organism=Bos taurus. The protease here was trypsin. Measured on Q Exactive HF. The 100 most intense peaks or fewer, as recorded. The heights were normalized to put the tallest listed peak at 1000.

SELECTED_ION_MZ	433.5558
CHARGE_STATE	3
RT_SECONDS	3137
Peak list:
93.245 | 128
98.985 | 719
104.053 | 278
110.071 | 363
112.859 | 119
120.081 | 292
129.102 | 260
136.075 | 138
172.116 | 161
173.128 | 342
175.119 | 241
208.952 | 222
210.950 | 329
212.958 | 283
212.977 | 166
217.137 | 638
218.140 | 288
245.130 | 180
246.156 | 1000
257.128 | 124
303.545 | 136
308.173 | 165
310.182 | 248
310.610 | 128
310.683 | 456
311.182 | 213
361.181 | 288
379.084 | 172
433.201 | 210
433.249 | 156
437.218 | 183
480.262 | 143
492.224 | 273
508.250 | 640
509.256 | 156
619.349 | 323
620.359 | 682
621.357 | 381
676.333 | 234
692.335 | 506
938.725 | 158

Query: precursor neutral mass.
The expression (m/z − 1.00728) × 3 evaluates to 1297.646 Da.

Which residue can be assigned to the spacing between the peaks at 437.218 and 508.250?
Peak-to-peak difference 71.032; matches alanine (A), residue mass 71.037.

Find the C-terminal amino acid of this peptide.
R, arginine.

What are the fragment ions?
mz,ion
246.156,y2
508.250,b5
692.335,y6
110.071,immonium H
361.181,y3
104.053,immonium M
492.224,y4
175.119,y1
676.333,b7-H2O
437.218,b4
308.173,b3
509.256,b5 isotope

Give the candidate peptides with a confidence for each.
HGLEAVSIMDAR (99%)